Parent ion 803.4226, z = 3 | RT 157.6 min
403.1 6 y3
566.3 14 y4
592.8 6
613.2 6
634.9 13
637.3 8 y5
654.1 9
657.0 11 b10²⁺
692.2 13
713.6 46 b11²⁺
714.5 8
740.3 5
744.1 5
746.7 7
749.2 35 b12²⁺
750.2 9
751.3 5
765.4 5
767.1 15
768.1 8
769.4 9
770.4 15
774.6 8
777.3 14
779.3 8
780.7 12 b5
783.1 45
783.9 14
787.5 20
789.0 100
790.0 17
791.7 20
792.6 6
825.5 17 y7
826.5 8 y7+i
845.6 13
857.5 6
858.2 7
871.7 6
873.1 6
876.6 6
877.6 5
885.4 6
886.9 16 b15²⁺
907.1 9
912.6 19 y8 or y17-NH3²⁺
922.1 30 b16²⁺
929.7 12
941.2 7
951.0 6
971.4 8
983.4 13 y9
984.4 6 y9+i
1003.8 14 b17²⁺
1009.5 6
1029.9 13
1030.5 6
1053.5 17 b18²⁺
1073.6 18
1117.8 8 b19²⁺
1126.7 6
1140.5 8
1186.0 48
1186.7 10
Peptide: (tmt)-LPQLVDM(ox)AAQIASGMAYVER
Estimated probability: 90%
Modified residues: a TMT 6/10/11-plex tag on the N-terminus and oxidation on M7
Precursor mass error: +0.7 ppm
Cleavages seen: 10 of 19
Neutral mass: 2407.246 Da
Order taken from the database: L1-V5, D6-Q10, G14-M15

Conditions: The sample material stems from Homo sapiens. The sample: fraction: 18. Protease: trypsin. Mass spectrometer: Orbitrap Fusion Lumos. Fragmentation method: CID. Fragments were measured at unit resolution, so match them within 0.5 m/z.